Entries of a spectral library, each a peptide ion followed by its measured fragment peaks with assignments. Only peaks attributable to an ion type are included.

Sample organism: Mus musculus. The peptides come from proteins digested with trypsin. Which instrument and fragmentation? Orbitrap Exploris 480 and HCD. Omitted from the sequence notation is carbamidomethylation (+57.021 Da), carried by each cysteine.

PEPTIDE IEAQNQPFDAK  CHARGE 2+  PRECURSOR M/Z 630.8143
-----
- 577.302 = 999 y5
- 215.140 = 708 a2
- 243.135 = 642 b2
- 1018.502 = 593 y9
- 819.405 = 431 y7
- 218.151 = 255 y2
- 147.114 = 219 y1
- 333.178 = 193 y3
- 129.103 = 193 y1-H2O
- 314.174 = 187 b3
- 688.333 = 175 y6-NH3
- 130.087 = 161 y1-NH3
- 201.125 = 142 y2-NH3
- 930.439 = 128 y8-NH3
- 947.466 = 120 y8
-----
Posterior probability: 99%